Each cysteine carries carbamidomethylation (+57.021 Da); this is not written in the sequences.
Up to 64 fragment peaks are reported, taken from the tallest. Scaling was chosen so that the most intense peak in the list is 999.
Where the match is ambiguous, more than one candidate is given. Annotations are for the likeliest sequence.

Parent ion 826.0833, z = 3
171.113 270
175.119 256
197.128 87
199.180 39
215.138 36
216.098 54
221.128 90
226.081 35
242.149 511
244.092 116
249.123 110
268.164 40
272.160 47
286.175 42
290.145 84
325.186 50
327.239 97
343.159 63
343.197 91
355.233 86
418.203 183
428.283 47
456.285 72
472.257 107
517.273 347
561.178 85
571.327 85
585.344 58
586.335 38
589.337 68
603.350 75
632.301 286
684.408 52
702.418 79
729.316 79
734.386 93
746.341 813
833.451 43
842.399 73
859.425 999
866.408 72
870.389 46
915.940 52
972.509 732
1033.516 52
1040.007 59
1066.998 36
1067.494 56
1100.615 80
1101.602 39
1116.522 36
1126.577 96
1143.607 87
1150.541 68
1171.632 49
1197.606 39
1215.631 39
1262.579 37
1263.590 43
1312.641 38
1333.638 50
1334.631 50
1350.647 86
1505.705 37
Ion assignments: 171.113 = b2, 175.119 = y1, 197.128 = internal IT-H2O, 215.138 = internal IT, 216.098 = internal EN-CO, 221.128 = internal TF-CO, 226.081 = internal EN-H2O, 242.149 = b3, 244.092 = internal EN, 249.123 = internal TF, 268.164 = internal AIT-H2O, 286.175 = internal AIT, 290.145 = y2, 327.239 = a4, 343.159 = internal LND, 355.233 = b4, 418.203 = y3, 428.283 = a5, 456.285 = b5, 517.273 = y4, 585.344 = b6-H2O, 603.350 = b6, 632.301 = y5, 684.408 = b7-H2O, 702.418 = b7, 729.316 = y6-NH3, 746.341 = y6, 842.399 = y7-NH3, 859.425 = y7, 972.509 = y8, 1033.516 = b10, 1126.577 = y9-NH3, 1143.607 = y9, 1262.579 = b12, 1263.590 = b12 isotope, 1312.641 = y11-NH3
Interpretation: GLAITFVSDENDAK[+43.0058]ILNDVQDR
Estimated confidence: very high
Mods: carbamylation on K14
Formula: C105H170N30O39
Error: +1.6 ppm
Bond coverage: 17 of 21
Measured neutral mass: 2475.228 Da
Residues the ladder does not order: G1-L2, S8-E10, N11-D12

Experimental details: Sample organism: Homo sapiens. Sample conditions: strain: LoVo. The peptides result from digestion with trypsin. The experiment used HCD for fragmentation.